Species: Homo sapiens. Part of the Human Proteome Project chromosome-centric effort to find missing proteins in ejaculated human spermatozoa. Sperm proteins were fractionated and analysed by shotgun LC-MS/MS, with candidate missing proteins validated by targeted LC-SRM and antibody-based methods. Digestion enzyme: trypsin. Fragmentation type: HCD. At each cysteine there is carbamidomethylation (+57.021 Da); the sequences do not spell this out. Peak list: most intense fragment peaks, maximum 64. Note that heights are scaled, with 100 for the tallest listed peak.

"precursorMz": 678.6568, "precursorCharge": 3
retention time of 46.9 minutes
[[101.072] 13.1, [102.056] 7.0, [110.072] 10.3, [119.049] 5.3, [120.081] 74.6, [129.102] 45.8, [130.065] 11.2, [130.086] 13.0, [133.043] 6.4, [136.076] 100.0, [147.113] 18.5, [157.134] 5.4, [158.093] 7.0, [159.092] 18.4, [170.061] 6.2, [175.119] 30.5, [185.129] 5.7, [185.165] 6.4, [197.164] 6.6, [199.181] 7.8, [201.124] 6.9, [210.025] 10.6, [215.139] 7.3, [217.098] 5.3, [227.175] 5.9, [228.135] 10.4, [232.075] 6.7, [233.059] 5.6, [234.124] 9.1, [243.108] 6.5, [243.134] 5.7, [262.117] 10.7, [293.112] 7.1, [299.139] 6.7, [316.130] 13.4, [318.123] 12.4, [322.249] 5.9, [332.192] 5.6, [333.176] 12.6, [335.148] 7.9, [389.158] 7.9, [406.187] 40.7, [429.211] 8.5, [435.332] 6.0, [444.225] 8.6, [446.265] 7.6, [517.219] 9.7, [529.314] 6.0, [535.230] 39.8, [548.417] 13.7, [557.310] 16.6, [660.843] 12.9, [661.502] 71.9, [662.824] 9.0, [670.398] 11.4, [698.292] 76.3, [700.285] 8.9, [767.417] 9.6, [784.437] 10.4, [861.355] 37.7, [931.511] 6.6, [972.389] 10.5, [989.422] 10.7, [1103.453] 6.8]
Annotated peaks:
175.119  y(1)
335.148  y(2)
406.187  y(3)
535.230  y(4)
698.292  y(5)
861.355  y(6)
989.422  y(7)
1103.453  y(8)
158.093  b(2) 2+
444.225  b(3)
557.310  b(4)
670.398  b(5)
784.437  b(6)
931.511  b(7)
318.123  y(2)-NH3
389.158  y(3)-NH3
517.219  y(4)-H2O
972.389  y(7)-NH3
767.417  b(6)-NH3
529.314  a(4)
199.181  internal IL-CO
215.139  internal EI-CO
227.175  internal IL
228.135  internal LN
232.075  internal AC
234.124  internal NF-CO
243.108  internal NQ
243.134  internal EI
262.117  internal NF
293.112  internal YE
316.130  internal WE
429.211  internal WEI
101.072  Imm-Q
102.056  Imm-E
120.081  Imm-F
133.043  Imm-C(cam)
136.076  Imm-Y
159.092  Imm-W
Sequence: KWEILNFNQYYEACR (confidence 0.99)
Modified residues: only the fixed ones | Chemical formula: C93H132N24O26S | Calculated monoisotopic mass: 2032.9465 Da | Error: +1.0 ppm | Bond coverage: 13 of 14 | Neutral mass: 2032.949 Da | Order not shown by the fragments: K1-W2